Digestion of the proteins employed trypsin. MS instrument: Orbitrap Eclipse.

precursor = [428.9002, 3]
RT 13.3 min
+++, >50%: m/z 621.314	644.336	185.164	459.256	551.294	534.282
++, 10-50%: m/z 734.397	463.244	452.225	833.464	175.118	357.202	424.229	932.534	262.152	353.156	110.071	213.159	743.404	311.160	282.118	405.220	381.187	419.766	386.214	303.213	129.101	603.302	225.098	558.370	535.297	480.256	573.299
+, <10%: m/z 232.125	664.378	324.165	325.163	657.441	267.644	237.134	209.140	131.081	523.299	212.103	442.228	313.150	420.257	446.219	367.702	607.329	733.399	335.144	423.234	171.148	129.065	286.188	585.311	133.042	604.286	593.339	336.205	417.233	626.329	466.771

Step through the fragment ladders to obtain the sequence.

The precursor appears at m/z 428.9002 with charge 3+; its neutral mass is 1283.679 Da.

Starting from water plus a proton (19.018), the y series reads from the C-terminus:
y1 175.118: +156.100 = R
y2 303.213: +128.095 = K
y3 463.244: +160.031 = C(+57.02)
y4 534.282: +71.038 = A
y5 621.314: +87.032 = S
y6 734.397: +113.083 = L/I
y7 833.464: +99.067 = V
y8 932.534: +99.070 = V
Delta (MH+ - last y): 352.15 = a gap (residues unknown)

b ladder as read from the N-terminus, with a proton (1.007) as the base:
b? 129.065: +128.058 = possibly Q, or A + G
b? 353.156: +224.091 = possibly H + S
b? 452.225: +99.069 = V
b? 551.294: +99.069 = V
b? 664.378: +113.084 = L/I

Result: [gap 128.058][gap 224.091]VVLSAC(cam)KR, incomplete where a mass is shown. Each L may be isoleucine.

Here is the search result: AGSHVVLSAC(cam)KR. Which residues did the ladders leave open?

AG accounts for the 128.058 gap (calc. 128.059).
SH accounts for the 224.091 gap (calc. 224.091).
The peptide's calculated mass is 1283.677 Da.

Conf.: 99%
Peak labels: 110.07 (imm(H)) | 129.07 (b2) | 133.04 (imm(C(cam))) | 175.12 (y1) | 185.16 (VL-28 internal) | 209.14 (HV-28 internal) | 213.16 (VL internal) | 225.10 (SH internal) | 232.13 (y3^2) | 237.13 (HV internal) | 267.64 (y4^2) | 282.12 (GSH internal) | 286.19 (y2-17) | 303.21 (y2) | 311.16 (y5^2) | 324.17 (SHV internal) | 325.16 (a4) | 335.14 (b4-18) | 336.21 (HVV internal) | 353.16 (b4) | 357.20 (y9^3) | 367.70 (y6^2) | 381.19 (GSHV internal) | 386.21 (y10^3) | 405.22 (y11^3) | 417.23 (y7^2) | 423.23 (SHVV internal) | 424.23 (a5) | 446.22 (y3-17) | 452.23 (b5) | 463.24 (y3) | 466.77 (y8^2) | 523.30 (a6) | 534.28 (y4) | 535.30 (y9^2) | 551.29 (b6) | 603.30 (y5-18) | 604.29 (y5-17) | 607.33 (y11^2) | 621.31 (y5) | 664.38 (b7) | 733.40 (b8-18) | 734.40 (y6) | 833.46 (y7) | 932.53 (y8)